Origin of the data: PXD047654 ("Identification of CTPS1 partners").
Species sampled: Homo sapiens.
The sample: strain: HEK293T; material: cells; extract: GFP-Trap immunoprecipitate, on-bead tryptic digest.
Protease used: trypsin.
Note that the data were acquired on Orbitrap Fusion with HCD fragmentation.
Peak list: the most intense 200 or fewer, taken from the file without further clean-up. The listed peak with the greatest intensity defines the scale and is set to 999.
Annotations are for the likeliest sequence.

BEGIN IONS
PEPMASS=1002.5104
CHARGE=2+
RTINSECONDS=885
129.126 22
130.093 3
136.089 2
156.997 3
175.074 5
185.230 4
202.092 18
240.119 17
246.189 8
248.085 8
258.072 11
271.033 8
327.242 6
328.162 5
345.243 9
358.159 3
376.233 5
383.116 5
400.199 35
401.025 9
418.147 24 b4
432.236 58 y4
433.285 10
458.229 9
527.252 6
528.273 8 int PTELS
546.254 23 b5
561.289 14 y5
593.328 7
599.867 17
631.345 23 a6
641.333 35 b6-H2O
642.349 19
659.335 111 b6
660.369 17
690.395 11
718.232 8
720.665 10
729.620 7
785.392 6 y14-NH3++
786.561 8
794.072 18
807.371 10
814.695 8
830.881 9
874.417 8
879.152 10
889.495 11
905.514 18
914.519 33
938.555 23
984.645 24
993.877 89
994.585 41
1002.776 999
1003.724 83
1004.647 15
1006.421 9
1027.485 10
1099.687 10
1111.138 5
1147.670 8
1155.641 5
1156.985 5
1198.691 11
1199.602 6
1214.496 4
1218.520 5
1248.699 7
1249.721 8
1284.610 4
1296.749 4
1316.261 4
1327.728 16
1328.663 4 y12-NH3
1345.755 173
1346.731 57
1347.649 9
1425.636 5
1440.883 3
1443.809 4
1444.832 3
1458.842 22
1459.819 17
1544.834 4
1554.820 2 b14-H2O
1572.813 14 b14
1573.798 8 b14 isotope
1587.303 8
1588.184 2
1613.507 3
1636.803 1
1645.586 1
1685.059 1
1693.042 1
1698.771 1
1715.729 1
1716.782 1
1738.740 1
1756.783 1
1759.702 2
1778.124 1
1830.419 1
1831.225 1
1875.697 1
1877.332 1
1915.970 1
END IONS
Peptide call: NSSEKLPTELSKEEPSTK 90%
Elemental formula: C84H142N22O34 | Theoretical neutral mass: 2003.0059 Da | Explained intensity: 13% | Cleavages seen: 5 of 17 | Protein match: Coilin (COIL, P38432) | Position in protein: 270-287 | Organism: Homo sapiens | Precursor neutral mass: 2003.006 Da | Order taken from the database: N1-E4, P7-E13, P15-K18